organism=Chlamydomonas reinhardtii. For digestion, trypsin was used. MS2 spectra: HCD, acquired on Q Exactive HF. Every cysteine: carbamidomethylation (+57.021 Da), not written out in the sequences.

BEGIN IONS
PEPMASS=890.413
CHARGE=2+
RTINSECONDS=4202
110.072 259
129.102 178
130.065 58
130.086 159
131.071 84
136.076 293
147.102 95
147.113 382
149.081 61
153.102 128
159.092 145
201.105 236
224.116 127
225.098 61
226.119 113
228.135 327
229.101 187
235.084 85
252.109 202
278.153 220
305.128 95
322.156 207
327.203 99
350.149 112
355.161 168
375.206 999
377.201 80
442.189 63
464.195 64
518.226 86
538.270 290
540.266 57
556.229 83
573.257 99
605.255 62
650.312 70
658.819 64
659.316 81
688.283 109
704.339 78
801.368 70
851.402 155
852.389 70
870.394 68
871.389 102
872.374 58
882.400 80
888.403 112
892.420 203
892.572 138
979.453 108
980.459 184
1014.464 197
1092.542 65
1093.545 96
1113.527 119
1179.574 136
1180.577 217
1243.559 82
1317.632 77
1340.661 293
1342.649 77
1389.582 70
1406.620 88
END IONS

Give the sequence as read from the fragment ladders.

The precursor at m/z 890.413 with charge 2+ has a neutral mass of 1778.811 Da.

y-ion series, C-terminus onward, starting at 19.018 (water plus a proton):
y1 147.113: +128.095 = K
y2 278.153: +131.040 = M
y3 375.206: +97.053 = P
y4 538.270: +163.064 = Y
y ion 892.420: +354.150 = a stretch of undetermined residues
y ion 979.453: +87.033 = S
y ion 1092.542: +113.089 = L/I
y ion 1179.574: +87.032 = S
The gap from the last y ion to the whole peptide (MH+) is 600.24, which corresponds to a stretch of undetermined residues

Starting from a proton (1.007), the b series reads from the N-terminus:
b2 350.149: +349.142 = a gap (could be W + Y, in either order)
b3 464.195: +114.046 = N
b5 688.283: +224.088 = a gap (could be H + S, in either order)
b6 801.368: +113.085 = L/I
b7 888.403: +87.035 = S

Between the cleavages of b 464.195 and y 1179.574, by the precursor mass: 137.06 = H

Putting the steps together: [349.142]NHSLS[354.150]YPMK. This is not a full sequence. I and L are not distinguished.

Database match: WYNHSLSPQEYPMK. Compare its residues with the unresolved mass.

WY weighs 349.143, for the gap of 349.142.
PQE weighs 354.154, for the gap of 354.150.
Whole peptide: calculated 1778.809 Da, measured 1778.811.

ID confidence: 99%
Fragment annotation:
147.113  y1
278.153  y2
375.206  y3
538.270  y4
892.420  y7
979.453  y8
1092.542  y9
1179.574  y10
658.819  y11 2+
350.149  b2
464.195  b3
688.283  b5
801.368  b6
888.403  b7
129.102  y1-H2O
130.086  y1-NH3
650.312  y11-NH3 2+
870.394  b7-H2O
322.156  a2
201.105  PM-CO internal
224.116  NH-CO internal
225.098  HS internal
226.119  PQ internal
229.101  PM internal
252.109  NH internal
355.161  PQE internal
518.226  PQEY internal
110.072  immonium H
136.076  immonium Y
159.092  immonium W
659.316  y11 2+ iso1